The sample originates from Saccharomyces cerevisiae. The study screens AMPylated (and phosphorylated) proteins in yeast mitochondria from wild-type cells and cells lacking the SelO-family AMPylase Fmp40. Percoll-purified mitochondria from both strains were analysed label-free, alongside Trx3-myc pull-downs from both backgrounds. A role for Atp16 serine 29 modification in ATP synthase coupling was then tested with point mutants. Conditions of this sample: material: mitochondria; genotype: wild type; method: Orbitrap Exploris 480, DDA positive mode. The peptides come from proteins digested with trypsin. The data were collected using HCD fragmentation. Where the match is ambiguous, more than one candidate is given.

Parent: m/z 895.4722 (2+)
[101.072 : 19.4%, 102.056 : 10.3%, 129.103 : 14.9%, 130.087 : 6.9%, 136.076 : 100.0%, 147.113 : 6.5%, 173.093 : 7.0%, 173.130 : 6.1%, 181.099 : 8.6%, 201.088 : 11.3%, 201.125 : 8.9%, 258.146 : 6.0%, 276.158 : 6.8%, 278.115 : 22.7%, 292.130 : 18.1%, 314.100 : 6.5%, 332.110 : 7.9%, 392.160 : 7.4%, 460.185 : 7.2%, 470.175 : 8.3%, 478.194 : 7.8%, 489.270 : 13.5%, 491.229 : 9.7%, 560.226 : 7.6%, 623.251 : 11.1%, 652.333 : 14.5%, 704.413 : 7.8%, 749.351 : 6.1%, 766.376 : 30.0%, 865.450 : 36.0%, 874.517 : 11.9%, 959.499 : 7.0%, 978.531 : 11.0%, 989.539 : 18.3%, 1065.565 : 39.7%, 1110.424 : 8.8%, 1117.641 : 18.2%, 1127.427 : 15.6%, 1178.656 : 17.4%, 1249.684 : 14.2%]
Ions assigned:
- y6, 704.413
- y8 +GI, 874.517
- y9 +D, 989.539
- y10 +K, 1117.641
- b3 +DSE, 332.110
- b5 +LD, 560.226
- b3-H2O, 314.100
- Imm-E, 102.056
Best match: DSELDIKDGILFAPTR
Chance of being right: 0.90
Not ruled out: none found
Modifications: none
Molecular formula: C79H128N20O27
Theoretical neutral mass: 1788.9258 Da
Mass error: +2.3 ppm
Intensity explained: 15%
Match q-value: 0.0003
Protein: Glutamyl-tRNA(Gln) amidotransferase subunit A, mitochondrial (HER2, Q03557)
Location: 309-324
Species: Saccharomyces cerevisiae